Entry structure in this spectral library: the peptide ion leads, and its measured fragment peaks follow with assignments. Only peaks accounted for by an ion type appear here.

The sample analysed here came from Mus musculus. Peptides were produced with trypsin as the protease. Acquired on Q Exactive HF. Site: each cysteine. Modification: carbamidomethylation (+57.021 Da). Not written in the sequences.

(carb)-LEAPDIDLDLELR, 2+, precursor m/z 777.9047
(129.102, 37) a1
(157.097, 50) b1
(175.119, 9) y1
(185.092, 5) internal PD-CO
(201.124, 2) internal DI-CO
(213.087, 20) internal PD
(215.139, 4) internal LE-CO
(229.119, 2) internal DI
(243.134, 11) internal LE
(258.146, 2) a2
(271.177, 2) y2-NH3
(284.124, 4) internal APD
(286.140, 45) b2
(288.203, 18) y2
(326.172, 4) internal PDI
(344.145, 2) internal DID
(357.177, 3) b3
(417.246, 4) y3
(441.197, 12) internal PDID
(530.330, 31) y4
(554.281, 2) internal PDIDL
(628.329, 1) y5-NH3
(645.355, 13) y5
(669.311, 5) internal PDIDLD
(758.440, 37) y6
(856.443, 1) y7-NH3
(873.469, 34) y7
(986.553, 39) y8
(1101.580, 23) y9
(1180.629, 1) y10-H2O
(1181.610, 3) y10-NH3
(1198.633, 100) y10
(1269.667, 10) y11
Confidence: probable, 90%

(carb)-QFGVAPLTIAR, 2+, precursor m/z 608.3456
(84.045, 24) immonium Q-NH3
(86.097, 30) immonium L/I
(101.071, 14) immonium Q
(120.081, 6) immonium F
(141.102, 4) internal AP-CO
(144.077, 27) a1
(157.134, 4) internal IA-CO
(169.098, 4) internal AP
(172.072, 60) b1
(175.119, 12) y1
(183.149, 3) internal PL-CO
(185.129, 5) internal IA
(211.145, 3) internal PL
(228.134, 3) internal GVA
(246.155, 3) y2
(282.180, 12) internal APL
(294.182, 5) internal PLT-H2O
(302.114, 18) b2-NH3
(304.167, 3) internal FGV
(312.193, 6) internal PLT
(319.139, 14) b2
(359.135, 26) b3-NH3
(376.161, 27) b3
(425.276, 4) internal PLTI
(460.288, 5) y4
(653.403, 7) y6-NH3
(670.424, 100) y6
(724.437, 5) y7-NH3
(741.462, 95) y7
(840.531, 17) y8
(897.552, 53) y9
(1044.622, 63) y10
Confidence: probable, 90%

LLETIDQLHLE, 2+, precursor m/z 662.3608
(110.072, 17) immonium H
(199.180, 100) a2
(227.175, 40) b2
(243.134, 7) y2-H2O
(261.145, 5) y2
(357.178, 5) internal IDQ
(364.233, 4) internal LHL
(379.207, 4) internal QLH
(398.203, 45) y3
(439.253, 5) b4-H2O
(494.235, 11) internal DQLH
(511.289, 7) y4
(622.327, 5) y5-NH3
(639.345, 8) y5
(754.375, 23) y6
(867.453, 6) y7
(950.497, 9) y8-H2O
(968.497, 12) y8
Confidence: confident, 99%